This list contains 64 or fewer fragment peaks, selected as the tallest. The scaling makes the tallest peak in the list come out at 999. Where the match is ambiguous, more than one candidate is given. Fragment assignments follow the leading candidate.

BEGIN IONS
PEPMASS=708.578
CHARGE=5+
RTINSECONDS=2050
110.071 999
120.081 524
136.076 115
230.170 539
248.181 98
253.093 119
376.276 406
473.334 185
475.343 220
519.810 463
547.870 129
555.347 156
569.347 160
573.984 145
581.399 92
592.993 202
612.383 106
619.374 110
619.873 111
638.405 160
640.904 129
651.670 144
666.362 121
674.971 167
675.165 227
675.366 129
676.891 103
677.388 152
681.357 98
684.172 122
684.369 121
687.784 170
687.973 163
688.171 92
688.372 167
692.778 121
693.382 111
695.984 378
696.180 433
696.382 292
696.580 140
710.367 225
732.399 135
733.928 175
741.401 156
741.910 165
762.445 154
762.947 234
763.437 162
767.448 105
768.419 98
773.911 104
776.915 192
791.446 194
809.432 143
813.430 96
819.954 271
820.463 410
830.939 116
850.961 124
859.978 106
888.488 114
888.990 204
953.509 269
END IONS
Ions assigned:
110.071,Imm-H
120.081,Imm-F
230.170,intact tag
376.276,y1+
519.810,b7++
547.870,y5++
569.347,b8++
581.399,b3-NH3+
733.928,y8++
791.446,y9++
888.488,y10++
888.990,y10++ isotope
953.509,y11-NH3++
Match: (+229.16)-LVRPEVDVM(+15.99)C(+57.02)TAFH(+57.02)DNEETFLK(+229.16)K(+229.16)
Reliability: very low
Alternative assignments: (+229.16)-LVRPEVDVM(+15.99)C(+57.02)TAFHDNEE(+57.02)TFLK(+229.16)K(+229.16) (very low); (+229.16)-LVRPEVDVM(+15.99)C(+57.02)TAFHDNE(+57.02)ETFLK(+229.16)K(+229.16) (very low)
Same sequence; the site is what is uncertain.

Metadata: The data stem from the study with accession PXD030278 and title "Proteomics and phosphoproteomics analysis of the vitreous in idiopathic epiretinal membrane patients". This one is from Homo sapiens. Conditions of this sample: material: vitreous humor. The protease here was trypsin. Fragmentation was carried out by HCD, with Orbitrap Exploris 480 as the instrument.